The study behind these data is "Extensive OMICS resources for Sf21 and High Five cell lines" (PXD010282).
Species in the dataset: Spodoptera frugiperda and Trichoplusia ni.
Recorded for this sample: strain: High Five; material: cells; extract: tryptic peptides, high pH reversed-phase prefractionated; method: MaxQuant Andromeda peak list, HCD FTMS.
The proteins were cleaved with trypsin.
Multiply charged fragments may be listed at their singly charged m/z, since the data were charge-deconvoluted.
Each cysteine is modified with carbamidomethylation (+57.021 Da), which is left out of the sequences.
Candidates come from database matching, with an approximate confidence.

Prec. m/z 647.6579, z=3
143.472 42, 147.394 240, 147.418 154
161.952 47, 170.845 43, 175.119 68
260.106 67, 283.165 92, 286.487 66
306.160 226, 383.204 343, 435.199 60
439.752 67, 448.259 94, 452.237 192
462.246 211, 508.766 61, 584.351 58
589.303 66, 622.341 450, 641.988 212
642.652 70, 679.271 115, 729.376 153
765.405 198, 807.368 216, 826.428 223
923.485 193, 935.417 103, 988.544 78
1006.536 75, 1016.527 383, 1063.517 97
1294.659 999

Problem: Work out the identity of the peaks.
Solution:
* 175.119 = y1
* 306.160 = y2
* 435.199 = y3
* 679.271 = y5
* 807.368 = y6
* 935.417 = y7
* 452.237 = b4
* 283.165 = b5^2+
* 765.405 = b7
* 383.204 = b7^2+
* 439.752 = b8^2+
* 1006.536 = b9
* 988.544 = b9-18
* 641.988 = precursor-17^3+

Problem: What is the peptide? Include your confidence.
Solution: RSAHLAELQQKEDEMR
Confidence in the match: firm